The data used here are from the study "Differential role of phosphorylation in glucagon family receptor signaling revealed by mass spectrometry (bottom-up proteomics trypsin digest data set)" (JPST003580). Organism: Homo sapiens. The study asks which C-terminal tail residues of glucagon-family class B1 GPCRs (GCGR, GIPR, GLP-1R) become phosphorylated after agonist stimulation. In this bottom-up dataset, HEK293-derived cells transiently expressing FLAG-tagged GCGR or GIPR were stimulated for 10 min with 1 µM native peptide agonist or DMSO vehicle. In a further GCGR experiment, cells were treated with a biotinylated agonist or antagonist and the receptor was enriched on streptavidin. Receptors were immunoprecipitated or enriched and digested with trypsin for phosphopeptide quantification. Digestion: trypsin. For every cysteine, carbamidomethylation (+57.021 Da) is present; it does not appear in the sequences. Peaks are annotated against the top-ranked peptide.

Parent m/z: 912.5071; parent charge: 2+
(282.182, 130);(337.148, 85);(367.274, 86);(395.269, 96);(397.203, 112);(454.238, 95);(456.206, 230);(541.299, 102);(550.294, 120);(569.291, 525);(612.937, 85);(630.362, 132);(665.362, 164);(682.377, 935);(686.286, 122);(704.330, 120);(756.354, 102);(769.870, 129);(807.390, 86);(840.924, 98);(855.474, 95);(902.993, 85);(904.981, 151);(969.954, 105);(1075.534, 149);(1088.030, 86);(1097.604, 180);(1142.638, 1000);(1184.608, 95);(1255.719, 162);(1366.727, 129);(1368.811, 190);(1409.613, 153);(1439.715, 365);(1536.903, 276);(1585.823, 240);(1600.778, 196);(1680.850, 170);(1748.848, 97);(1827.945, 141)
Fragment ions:
1142.638  y10
1255.719  y11 +L
1368.811  y12 +I
1536.903  y14 +PA
456.206  b5
569.291  b6 +I
682.377  b7 +L
541.299  a6
282.182  internal PAI
Best match: TADPAILPNVLICLASR
Reliability: 0.90
Modifications: only the fixed ones
Formula: C80H138N22O24S
Monoisotopic mass: 1822.9975 Da
Mass error: +1.2 ppm
Backbone bonds with an ion: 4 of 16
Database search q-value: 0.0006
Protein's organism: Homo sapiens